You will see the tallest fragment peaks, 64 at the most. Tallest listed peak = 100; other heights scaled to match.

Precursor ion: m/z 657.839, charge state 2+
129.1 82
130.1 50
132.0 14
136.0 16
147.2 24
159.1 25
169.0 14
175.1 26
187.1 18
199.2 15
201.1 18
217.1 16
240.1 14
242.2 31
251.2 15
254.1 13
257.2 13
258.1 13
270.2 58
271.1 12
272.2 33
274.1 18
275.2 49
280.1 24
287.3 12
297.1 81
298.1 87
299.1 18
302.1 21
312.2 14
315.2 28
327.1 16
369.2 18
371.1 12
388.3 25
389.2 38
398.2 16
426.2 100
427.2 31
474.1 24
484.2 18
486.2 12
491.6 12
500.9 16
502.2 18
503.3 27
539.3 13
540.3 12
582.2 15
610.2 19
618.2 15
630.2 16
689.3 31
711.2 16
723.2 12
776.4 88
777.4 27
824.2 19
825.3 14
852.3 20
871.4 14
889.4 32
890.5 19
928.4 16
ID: [-17.0265]-QWQLSADDLKK - almost certain
PTMs: cyclisation to pyroglutamate on the N-terminus; Elemental formula: C59H91N15O19; Backbone bonds with an ion: 9 of 10; Protein match: 2',3'-cyclic-nucleotide 3'-phosphodiesterase (Cnp, P16330); Species: Mus musculus; Order not fixed by the main ion series: Q1-W2
Identified fragments:
ion	m/z
y1-H2O	129.1
y1	147.2
immonium W	159.1
y2-H2O	257.2
a2	270.2
y2	275.2
b2-H2O	280.1
b2	298.1
y3	388.3
y7 2+	389.2
a3	398.2
b3	426.2
b3 isotope	427.2
y4	503.3
b4	539.3
y5	618.2
y6	689.3
y7	776.4
y7 isotope	777.4
y8	889.4
y8 isotope	890.5

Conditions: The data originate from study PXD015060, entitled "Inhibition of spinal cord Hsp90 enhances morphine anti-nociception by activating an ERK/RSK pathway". Organism(s): Mus musculus. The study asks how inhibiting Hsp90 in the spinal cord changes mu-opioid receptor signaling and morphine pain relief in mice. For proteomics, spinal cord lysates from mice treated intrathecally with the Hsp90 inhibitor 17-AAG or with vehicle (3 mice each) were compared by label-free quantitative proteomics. Recorded for this sample: material: spinal cord lysate; extract: SDS-PAGE gel slice, in-gel trypsin digest. Run on Orbitrap Fusion Lumos. Fragment tolerance: 0.5 m/z.